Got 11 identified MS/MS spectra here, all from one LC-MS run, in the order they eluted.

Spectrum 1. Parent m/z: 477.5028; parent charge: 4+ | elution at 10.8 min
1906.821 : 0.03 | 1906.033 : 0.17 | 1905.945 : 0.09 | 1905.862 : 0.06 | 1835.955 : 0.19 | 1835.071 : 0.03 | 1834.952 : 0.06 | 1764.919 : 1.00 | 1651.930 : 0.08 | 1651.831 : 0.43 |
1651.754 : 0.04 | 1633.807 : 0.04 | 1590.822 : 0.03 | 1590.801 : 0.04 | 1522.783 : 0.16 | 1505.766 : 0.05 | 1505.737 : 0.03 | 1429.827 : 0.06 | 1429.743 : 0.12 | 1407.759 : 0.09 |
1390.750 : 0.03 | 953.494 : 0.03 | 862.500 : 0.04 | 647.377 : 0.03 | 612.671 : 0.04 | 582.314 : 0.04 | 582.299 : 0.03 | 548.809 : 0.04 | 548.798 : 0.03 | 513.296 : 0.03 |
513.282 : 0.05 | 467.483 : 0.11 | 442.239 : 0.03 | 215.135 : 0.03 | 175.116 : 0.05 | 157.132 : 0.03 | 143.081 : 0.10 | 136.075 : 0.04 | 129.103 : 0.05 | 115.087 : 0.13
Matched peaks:
y1 +R 175.12
y7 953.49
y11 1407.76
y12 +D 1522.78
y13 +E 1651.83
y14 +L 1764.92
y15 +A 1835.96
b2 +AA 143.08
y9-NH3^2 582.30
y11-NH3 1390.75
y12-NH3 1505.77
y13-H2O 1633.81
a2 115.09
internal-IREN 513.28
Hits:
1. AALEDNLARIRENHER (high, 90%)
Mods: none
Theoretical neutral mass: 1905.9769 Da
Error: +2.7 ppm
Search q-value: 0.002
Species: Homo sapiens

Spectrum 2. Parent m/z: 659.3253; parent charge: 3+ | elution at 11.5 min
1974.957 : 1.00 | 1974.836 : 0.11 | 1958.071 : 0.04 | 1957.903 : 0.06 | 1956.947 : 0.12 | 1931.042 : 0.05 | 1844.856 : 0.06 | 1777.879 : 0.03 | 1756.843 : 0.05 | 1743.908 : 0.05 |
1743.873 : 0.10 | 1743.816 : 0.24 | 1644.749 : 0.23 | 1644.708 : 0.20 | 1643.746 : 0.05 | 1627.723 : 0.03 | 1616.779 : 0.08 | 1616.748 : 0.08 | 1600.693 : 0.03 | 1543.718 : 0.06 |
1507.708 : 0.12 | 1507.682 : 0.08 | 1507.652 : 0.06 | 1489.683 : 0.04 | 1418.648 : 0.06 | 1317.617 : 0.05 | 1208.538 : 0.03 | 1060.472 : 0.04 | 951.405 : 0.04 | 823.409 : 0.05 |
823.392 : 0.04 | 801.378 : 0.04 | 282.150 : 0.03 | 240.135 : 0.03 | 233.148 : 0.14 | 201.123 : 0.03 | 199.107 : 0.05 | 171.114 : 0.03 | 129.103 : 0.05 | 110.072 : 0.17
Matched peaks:
y2 +TL 233.15
y15 1777.88
b2 +TP 199.11
b7 801.38
b13 1507.68
b14 +H 1644.75
b15 +V 1743.82
b16 +T 1844.86
b3-H2O 282.15
b13-H2O 1489.68
b14-NH3 1627.72
a2 171.11
a14 1616.75
immonium H 110.07
Hits:
1. TPTEKDEYACRVNHVTL (high, 90%)
Mods: none
Theoretical neutral mass: 1974.9469 Da
Error: +3.6 ppm
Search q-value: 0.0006
Species: Homo sapiens

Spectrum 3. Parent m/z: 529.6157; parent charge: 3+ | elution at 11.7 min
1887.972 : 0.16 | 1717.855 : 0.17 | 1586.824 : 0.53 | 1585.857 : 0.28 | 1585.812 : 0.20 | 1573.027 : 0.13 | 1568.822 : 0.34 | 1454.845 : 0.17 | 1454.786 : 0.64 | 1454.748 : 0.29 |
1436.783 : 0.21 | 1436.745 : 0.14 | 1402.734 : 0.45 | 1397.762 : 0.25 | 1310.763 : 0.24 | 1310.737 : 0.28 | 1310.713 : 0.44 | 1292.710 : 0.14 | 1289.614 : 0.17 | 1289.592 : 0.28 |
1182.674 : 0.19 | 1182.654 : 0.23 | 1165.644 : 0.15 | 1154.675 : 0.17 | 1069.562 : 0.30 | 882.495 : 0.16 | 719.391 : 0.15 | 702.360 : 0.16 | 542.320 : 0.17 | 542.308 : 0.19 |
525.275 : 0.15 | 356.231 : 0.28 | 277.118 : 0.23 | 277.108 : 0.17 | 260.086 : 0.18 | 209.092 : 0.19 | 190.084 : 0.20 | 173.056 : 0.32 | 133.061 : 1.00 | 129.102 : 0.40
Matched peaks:
y1 +N 133.06
y2 +G 190.08
y3 +S 277.12
b3 +KVQ 356.23
b4 +W 542.31
b9 1069.56
b10 +L 1182.65
b11 +Q 1310.71
b12 +S 1397.76
b13 +G 1454.79
y2-NH3 173.06
y3-NH3 260.09
b4-NH3 525.28
b10-NH3 1165.64
b11-H2O 1292.71
b13-H2O 1436.78
b13-NH3^2 719.39
a10 1154.68
precursor 1586.82
Hits:
1. KVQWKVDNALQSGN (very high, 99%)
Mods: none
Theoretical neutral mass: 1585.8213 Da
Error: +2.5 ppm
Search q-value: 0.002

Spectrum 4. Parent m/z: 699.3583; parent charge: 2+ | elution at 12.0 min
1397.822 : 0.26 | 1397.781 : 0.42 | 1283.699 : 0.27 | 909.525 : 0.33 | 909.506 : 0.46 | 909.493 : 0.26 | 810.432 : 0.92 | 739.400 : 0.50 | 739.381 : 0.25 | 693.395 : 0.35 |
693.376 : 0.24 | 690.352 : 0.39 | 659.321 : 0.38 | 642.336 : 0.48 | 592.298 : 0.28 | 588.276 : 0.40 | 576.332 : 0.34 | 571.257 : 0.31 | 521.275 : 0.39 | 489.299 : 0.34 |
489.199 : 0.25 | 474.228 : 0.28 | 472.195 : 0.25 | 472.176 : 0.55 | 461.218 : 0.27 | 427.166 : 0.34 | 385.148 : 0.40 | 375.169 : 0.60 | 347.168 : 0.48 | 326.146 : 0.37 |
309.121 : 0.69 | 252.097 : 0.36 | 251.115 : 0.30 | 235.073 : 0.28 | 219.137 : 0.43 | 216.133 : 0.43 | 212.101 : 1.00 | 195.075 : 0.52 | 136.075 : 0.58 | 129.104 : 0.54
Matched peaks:
y2 +TV 219.14
y5 +KAA 489.30
y6 +S 576.33
y7 +Y 739.40
y8 +A 810.43
y9 +V 909.51
y13^2 642.34
b2 +NP 212.10
b4 +GG 326.15
b6 +YV 588.28
b7 +A 659.32
b2-NH3 195.08
b3-H2O 251.12
b3-NH3 252.10
b4-NH3 309.12
b5-NH3 472.18
b6-NH3 571.26
precursor-H2O^2 690.35
internal-SK 216.13
internal-PGGY 375.17
immonium Y 136.08
Hits:
1. NPGGYVAYSKAATV (very high, 99%)
Mods: none
Theoretical neutral mass: 1396.6987 Da
Error: +2.4 ppm
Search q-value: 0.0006
Species: Homo sapiens

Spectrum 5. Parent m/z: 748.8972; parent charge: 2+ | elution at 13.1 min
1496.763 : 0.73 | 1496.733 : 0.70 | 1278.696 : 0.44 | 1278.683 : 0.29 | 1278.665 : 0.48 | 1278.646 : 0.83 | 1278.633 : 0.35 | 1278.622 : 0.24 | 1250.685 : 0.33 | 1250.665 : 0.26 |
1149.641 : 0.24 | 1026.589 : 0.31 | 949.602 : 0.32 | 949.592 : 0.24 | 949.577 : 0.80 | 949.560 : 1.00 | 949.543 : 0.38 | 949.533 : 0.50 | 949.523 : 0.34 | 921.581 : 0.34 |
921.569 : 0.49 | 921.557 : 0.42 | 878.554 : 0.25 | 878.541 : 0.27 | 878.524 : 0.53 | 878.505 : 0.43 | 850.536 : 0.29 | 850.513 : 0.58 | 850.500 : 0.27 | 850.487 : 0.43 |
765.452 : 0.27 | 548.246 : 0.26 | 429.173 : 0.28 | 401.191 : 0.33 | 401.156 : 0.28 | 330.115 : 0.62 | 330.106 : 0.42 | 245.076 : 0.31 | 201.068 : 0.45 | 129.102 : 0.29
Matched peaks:
y5 548.25
b10 878.52
b11 +A 949.56
b14 +PCE 1278.67
a11 921.57
a14 1250.67
Hits:
1. VPAAARAGAIAPCEVT (high, 90%)
Mods: none
Theoretical neutral mass: 1495.7817 Da
Error: -1.2 ppm
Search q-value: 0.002

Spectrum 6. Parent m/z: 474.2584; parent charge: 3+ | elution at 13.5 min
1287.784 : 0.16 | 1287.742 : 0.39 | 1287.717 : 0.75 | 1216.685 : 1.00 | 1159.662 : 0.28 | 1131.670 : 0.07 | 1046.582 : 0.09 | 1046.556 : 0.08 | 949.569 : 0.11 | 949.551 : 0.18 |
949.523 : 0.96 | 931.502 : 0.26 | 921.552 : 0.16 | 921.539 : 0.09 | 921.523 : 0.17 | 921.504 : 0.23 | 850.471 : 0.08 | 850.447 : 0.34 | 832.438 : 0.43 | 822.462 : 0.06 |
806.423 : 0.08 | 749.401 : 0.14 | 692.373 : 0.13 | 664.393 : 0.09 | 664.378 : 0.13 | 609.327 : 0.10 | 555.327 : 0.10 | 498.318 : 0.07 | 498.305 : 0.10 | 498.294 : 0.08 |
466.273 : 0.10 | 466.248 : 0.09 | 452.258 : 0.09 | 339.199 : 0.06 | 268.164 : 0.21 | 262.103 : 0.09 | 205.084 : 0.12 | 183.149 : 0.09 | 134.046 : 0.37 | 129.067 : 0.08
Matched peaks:
y1 +D 134.05
y2 +A 205.08
y3 +G 262.10
b4 498.31
b5 +G 555.33
b6 +H 692.37
b7 +G 749.40
b8 +T 850.45
b9 +V 949.52
b10 +P 1046.58
b11 +L 1159.66
b12 +G 1216.69
b13 +A 1287.72
b8-H2O 832.44
b9-H2O 931.50
a6 664.39
a8 822.46
a9 921.52
a11 1131.67
internal-GA 129.07
internal-PLG 268.16
Hits:
1. IRLDGHGTVPLGAD (very high, 99%)
Mods: none
Theoretical neutral mass: 1419.7470 Da
Error: +4.5 ppm
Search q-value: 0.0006
Species: Homo sapiens

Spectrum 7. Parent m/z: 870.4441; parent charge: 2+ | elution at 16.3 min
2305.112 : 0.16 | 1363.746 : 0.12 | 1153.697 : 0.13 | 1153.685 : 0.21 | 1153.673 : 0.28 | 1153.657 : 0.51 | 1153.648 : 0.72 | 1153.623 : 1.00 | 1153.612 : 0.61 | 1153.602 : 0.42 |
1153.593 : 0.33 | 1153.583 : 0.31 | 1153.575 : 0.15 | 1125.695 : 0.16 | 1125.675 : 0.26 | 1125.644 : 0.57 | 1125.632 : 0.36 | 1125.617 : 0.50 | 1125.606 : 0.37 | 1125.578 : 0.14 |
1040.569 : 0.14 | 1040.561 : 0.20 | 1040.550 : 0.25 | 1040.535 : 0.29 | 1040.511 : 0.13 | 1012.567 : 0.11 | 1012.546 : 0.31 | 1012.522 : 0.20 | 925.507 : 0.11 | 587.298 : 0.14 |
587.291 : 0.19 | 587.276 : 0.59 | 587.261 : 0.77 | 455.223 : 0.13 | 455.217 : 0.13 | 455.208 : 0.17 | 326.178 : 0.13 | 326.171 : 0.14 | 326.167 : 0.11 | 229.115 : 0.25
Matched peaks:
y5 587.26
b2 +VE 229.12
b9 1040.54
b10 +I 1153.62
b12 +PL 1363.75
a10 1125.62
internal-PLD 326.17
internal-PLDE 455.21
Hits:
1. VEVVEERQAIPLDEN (high, 90%)
Mods: none
Theoretical neutral mass: 1738.8737 Da
Error: -0.1 ppm
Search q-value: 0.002
Species: Homo sapiens

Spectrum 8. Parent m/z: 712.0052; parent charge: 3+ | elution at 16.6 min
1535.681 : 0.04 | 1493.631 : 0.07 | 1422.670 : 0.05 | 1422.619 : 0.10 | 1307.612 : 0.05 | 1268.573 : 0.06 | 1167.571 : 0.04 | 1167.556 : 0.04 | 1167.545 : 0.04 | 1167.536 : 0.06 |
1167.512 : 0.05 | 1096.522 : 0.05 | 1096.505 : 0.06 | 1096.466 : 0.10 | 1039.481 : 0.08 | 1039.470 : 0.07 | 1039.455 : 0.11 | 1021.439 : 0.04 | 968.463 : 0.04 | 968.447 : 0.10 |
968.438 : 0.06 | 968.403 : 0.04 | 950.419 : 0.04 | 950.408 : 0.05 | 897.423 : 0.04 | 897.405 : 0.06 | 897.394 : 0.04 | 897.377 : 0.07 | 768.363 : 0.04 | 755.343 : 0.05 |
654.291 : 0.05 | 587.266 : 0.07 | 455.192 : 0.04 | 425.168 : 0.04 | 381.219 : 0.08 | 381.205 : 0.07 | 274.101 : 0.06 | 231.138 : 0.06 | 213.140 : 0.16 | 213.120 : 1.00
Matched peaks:
y2 +PP 213.12
b4 381.22
b8 768.36
b9 +E 897.39
b10 +A 968.44
b11 +A 1039.47
b12 +G 1096.51
b13 +A 1167.54
b14 +T 1268.57
b10-H2O 950.42
b11-H2O 1021.44
b15-H2O 1307.61
b16-H2O 1422.62
b17-H2O 1493.63
Hits:
1. SPPVNGTDEAAGATGDAIEPAPP (high, 90%)
Mods: none
Theoretical neutral mass: 2132.9862 Da
Error: +3.5 ppm
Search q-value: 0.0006
Species: Homo sapiens

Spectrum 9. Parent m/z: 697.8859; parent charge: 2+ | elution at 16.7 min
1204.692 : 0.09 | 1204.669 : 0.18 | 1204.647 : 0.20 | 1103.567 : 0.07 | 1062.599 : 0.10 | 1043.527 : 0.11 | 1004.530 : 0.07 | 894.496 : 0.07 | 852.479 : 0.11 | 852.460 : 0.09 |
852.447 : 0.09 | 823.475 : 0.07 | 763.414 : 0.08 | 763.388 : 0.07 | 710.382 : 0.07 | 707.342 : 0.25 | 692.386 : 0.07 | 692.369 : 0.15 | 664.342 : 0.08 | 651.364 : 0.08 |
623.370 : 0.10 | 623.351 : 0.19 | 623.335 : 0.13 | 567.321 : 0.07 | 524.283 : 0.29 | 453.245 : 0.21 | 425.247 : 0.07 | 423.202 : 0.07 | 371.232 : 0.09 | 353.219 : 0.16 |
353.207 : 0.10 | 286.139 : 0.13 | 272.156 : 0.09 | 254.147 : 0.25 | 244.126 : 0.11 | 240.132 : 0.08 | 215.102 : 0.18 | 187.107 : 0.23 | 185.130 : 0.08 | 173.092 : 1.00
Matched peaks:
y2 +PG 173.09
y3 +A 244.13
b2 +LA 185.13
b3 +S 272.16
b4 +V 371.23
b10 823.48
b11 +A 894.50
b3-H2O 254.15
b4-H2O 353.22
b13-H2O 1062.60
b15-H2O 1204.67
internal-AAP 240.13
internal-PAGGAV 453.25
Hits:
1. LASVPAGGAVAVSAAPG (high, 90%)
Mods: none
Theoretical neutral mass: 1393.7565 Da
Error: +0.5 ppm
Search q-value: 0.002
Species: Homo sapiens

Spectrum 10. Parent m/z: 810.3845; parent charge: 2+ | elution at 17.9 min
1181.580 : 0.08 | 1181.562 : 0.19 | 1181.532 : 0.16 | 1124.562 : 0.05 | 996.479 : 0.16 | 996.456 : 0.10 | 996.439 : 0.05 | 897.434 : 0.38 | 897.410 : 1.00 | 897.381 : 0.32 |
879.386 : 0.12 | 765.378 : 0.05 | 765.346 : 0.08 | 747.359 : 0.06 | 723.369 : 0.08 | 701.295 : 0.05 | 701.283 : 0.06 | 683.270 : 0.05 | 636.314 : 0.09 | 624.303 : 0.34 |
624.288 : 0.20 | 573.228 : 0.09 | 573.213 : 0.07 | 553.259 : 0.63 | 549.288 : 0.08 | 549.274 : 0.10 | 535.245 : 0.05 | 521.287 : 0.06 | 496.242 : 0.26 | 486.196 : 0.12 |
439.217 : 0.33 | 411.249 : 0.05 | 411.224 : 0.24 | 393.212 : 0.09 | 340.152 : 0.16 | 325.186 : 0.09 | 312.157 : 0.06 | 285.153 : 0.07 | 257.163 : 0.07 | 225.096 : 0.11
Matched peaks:
y4 486.20
y5 +S 573.23
y6 +Q 701.28
y8 +PV 897.41
y9 +V 996.48
y12 +GGA 1181.56
b3 +[Gln->pyro-Glu]-QDL 340.15
b4 +V 439.22
b5 +G 496.24
b6 +G 553.26
b7 +A 624.30
b8 +V 723.37
y6-H2O 683.27
a3 312.16
a4 411.22
internal-PVQ 325.19
internal-PVQSHS 636.31
Hits:
1. [Gln->pyro-Glu]-QDLVGGAVPVQSHSEN (very high, 99%)
Mods: cyclisation to pyroglutamate on the N-terminus
Theoretical neutral mass: 1618.7587 Da
Error: -2.6 ppm
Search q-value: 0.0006
Species: Homo sapiens

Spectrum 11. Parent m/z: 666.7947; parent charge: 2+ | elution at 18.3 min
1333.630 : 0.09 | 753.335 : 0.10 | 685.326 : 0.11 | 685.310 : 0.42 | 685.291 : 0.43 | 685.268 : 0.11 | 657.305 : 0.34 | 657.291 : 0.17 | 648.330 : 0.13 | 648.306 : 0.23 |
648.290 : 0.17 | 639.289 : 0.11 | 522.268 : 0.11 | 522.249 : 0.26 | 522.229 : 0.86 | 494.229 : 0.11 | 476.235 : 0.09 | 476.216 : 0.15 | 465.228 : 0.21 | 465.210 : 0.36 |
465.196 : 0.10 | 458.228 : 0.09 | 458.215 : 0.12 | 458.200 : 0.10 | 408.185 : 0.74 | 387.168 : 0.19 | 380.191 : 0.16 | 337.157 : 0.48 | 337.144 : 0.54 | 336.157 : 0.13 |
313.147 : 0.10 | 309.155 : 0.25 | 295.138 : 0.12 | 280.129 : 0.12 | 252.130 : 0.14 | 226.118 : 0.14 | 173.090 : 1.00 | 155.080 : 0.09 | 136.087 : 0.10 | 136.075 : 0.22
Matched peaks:
y2 +PG 173.09
y3 +Y 336.16
y5 +AS 494.23
y7 +PG 648.31
b3 +[Gln->pyro-Glu]-QPA 280.13
b4 +G 337.16
b5 +A 408.19
b6 +G 465.21
b7 +G 522.23
b8 +Y 685.29
y2-H2O 155.08
y5-H2O 476.22
a3 252.13
a4 309.16
a5 380.19
internal-PAG 226.12
immonium Y 136.08
Hits:
1. [Gln->pyro-Glu]-QPAGAGGYPGASYPG (very high, 99%)
Mods: cyclisation to pyroglutamate on the N-terminus
Theoretical neutral mass: 1331.5782 Da
Error: -2.5 ppm
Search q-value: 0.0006
Species: Homo sapiens

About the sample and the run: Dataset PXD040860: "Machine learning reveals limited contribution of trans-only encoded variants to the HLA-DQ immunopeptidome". Material from Homo sapiens was analysed. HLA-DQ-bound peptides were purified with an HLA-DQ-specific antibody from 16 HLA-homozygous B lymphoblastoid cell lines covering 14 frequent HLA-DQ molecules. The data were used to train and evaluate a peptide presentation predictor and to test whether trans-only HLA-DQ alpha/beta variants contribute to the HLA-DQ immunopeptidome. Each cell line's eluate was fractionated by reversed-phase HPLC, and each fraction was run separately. Conditions of this sample: run type: fraction series; strain: IHW09090; material: HLA-homozygous B lymphoblastoid cells; medium: RPMI with 15% fetal bovine serum and sodium pyruvate; extract: HLA-DQ-bound peptides (SPVL3 antibody affinity eluate); fraction: RP-HPLC fraction 19. Measurement was carried out with no protease digestion. Recorded on TripleTOF 5600.